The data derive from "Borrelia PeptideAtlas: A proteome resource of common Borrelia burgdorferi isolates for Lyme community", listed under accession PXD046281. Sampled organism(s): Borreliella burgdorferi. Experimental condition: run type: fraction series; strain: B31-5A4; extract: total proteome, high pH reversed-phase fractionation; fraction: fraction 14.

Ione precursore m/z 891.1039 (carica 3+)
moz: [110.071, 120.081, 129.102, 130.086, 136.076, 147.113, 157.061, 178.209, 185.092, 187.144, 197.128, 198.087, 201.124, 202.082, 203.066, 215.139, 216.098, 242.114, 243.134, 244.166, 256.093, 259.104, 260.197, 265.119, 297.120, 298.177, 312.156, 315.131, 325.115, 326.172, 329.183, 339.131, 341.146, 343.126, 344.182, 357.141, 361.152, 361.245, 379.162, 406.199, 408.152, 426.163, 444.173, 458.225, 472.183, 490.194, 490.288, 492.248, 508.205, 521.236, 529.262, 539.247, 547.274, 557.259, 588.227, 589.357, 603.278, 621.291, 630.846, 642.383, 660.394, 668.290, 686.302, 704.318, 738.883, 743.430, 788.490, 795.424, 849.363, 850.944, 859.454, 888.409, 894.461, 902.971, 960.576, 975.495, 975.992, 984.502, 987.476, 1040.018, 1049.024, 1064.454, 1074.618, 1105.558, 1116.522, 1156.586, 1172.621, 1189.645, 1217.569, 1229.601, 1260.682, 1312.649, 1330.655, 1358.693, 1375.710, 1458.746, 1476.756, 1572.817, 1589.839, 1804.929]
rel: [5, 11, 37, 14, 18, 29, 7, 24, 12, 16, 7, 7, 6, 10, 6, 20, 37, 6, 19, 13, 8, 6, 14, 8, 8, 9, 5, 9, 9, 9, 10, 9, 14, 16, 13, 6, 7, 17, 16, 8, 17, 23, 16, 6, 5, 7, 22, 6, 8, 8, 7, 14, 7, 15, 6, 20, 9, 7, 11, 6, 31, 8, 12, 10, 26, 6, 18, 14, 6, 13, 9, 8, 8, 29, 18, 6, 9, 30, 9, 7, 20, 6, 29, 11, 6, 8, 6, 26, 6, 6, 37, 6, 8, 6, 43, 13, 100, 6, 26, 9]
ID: SN(deam)GTTLEYSQITDADNATKAVETLK, 99%
Modified residues: deamidation on N2; Calculated mass: 2670.2872 Da; Bonds covered: 20 of 24; Neutral mass: 2670.290 Da; Order not shown by the fragments: S1-N2, G3-T5, A17-T18
Fragment annotation: 129.102 (y1-H2O), 130.086 (y1-NH3), 136.076 (immonium Y), 147.113 (y1), 187.144 (internal TL-CO), 197.128 (internal TL-H2O), 198.087 (internal SQ-H2O), 203.066 (b2), 215.139 (internal TL), 216.098 (internal SQ), 243.134 (internal LE), 260.197 (y2), 326.172 (internal TLE-H2O), 329.183 (internal SQI), 343.126 (b4-H2O), 344.182 (internal TLE), 361.152 (internal YSQ-H2O), 361.245 (y3), 379.162 (internal YSQ), 406.199 (internal LEY), 444.173 (b5-H2O), 458.225 (internal QITD), 490.288 (y4), 492.248 (internal YSQI), 508.205 (internal EYSQ), 557.259 (b6-H2O), 589.357 (y5), 630.846 (y12++), 642.383 (y6-H2O), 660.394 (y6), 686.302 (b7-H2O), 704.318 (b7), 738.883 (y14++), 788.490 (y7), 795.424 (y15++), 849.363 (b8-H2O), 850.944 (y16-NH3++), 859.454 (y16++), 894.461 (y17-NH3++), 902.971 (y17++), 960.576 (y9), 975.495 (y18-H2O++), 975.992 (y18-NH3++), 984.502 (y18++), 1040.018 (y19-H2O++), 1049.024 (y19++), 1064.454 (b10-H2O), 1074.618 (y10), 1105.558 (y20++), 1172.621 (y11-NH3), 1189.645 (y11), 1260.682 (y12), 1358.693 (y13-NH3), 1375.710 (y13), 1458.746 (y14-H2O), 1476.756 (y14), 1572.817 (y15-NH3), 1589.839 (y15), 1804.929 (y17)